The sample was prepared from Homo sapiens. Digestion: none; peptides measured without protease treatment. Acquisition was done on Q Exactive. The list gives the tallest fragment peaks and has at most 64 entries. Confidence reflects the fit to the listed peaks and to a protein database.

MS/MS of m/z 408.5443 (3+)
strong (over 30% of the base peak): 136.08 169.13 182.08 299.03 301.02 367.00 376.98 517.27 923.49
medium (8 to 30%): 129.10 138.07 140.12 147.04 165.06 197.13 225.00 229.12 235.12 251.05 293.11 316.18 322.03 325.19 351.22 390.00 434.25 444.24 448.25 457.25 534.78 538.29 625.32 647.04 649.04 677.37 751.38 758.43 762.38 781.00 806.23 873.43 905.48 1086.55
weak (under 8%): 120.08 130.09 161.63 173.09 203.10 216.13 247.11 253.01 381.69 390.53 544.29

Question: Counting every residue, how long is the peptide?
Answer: 10 residues long.

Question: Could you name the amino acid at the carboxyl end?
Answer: Y, tyrosine.

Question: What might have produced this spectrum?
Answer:
  HPVQHSKVEY (confidence 99%)

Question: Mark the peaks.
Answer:
* 136.08 = immonium Y
* 182.08 = y1
* 293.11 = y2-H2O
* 762.38 = y6
* 235.12 = b2
* 1086.55 = y9
* 448.25 = b8-H2O++
* 444.24 = internal SKVE
* 316.18 = b3-H2O
* 538.29 = y4
* 677.37 = internal PVQHSK
* 625.32 = y5
* 457.25 = b8++
* 534.78 = y9-H2O++
* 381.69 = y6++

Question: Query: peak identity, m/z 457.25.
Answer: At m/z 457.25: b8++, corresponding to the first 8 residues (HPVQHSKV), charge 2+.

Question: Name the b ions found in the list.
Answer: b2 and b8.

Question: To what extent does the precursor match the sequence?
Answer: The calculated m/z is 408.5438, so the error is +1.3 ppm.

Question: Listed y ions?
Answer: y1, y4, y5, y6 and y9.